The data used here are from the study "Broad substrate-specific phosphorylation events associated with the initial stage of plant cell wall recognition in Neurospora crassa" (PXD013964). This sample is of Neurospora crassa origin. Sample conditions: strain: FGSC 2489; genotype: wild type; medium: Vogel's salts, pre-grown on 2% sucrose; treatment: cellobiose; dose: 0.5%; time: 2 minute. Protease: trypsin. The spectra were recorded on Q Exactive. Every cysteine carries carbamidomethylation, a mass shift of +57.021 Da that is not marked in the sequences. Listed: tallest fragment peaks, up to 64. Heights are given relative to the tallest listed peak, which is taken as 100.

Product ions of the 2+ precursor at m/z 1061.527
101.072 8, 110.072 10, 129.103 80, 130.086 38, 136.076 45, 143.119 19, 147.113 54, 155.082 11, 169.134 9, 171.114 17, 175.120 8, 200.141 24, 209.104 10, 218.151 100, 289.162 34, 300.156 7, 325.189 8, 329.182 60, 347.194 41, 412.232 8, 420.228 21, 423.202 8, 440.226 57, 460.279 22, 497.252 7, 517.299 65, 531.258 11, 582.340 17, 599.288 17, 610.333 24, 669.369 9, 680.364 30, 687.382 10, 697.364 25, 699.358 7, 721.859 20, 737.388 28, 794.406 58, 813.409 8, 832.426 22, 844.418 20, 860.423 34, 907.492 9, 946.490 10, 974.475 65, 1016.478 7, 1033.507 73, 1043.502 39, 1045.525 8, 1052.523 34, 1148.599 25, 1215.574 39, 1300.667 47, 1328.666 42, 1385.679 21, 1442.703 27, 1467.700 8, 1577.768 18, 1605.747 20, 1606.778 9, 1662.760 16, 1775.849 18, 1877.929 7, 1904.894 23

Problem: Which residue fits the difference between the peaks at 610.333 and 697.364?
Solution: The gap equals 87.031 and corresponds to serine (S), which has a residue mass of 87.032.

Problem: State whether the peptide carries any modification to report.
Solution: No, nothing to report.

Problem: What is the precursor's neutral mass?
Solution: Computed: 2121.039 Da. Method: (m/z − 1.00728) × 2.

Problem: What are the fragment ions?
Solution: 147.11 y1, 218.15 y2, 347.19 y3, 460.28 y4, 517.30 y5, 680.36 y6, 737.39 y7, 794.41 y8, 907.49 y9, 1148.60 y12, 813.41 y16++, 440.23 b4, 497.25 b5, 610.33 b6, 697.36 b7, 860.42 b8, 974.48 b9, 531.26 b10++, 1215.57 b12, 1328.67 b13, 1385.68 b14, 1442.70 b15, 721.86 b15++, 1605.75 b16, 1662.76 b17, 1775.85 b18, 1904.89 b19, 129.10 y1-H2O, 130.09 y1-NH3, 200.14 y2-H2O, 329.18 y3-H2O, 946.49 y10-H2O, 423.20 b4-NH3, 1043.50 b10-H2O, 599.29 b12-H2O++, 412.23 a4, 582.34 a6, 669.37 a7, 1300.67 a13, 1577.77 a16, 1052.52 precursor-H2O++, 143.12 internal GL-CO, 155.08 internal GP, 171.11 internal GL, 300.16 internal EGL, 325.19 internal PGLG, 136.08 immonium Y

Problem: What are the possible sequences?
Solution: RGPEGLSYNSPGLGGYGLEAK
P(correct): 0.99
Other possibilities: nothing close

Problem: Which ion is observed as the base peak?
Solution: The signal at m/z 218.151 corresponds to y2, namely the last 2 residues (AK), charge 1+.

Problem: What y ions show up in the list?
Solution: y1, y2, y3, y4, y5, y6, y7, y8, y9, y12 and y16.

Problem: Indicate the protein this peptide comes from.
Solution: ABC transporter (NCU04097, Q1K6V7), residues 265 to 285.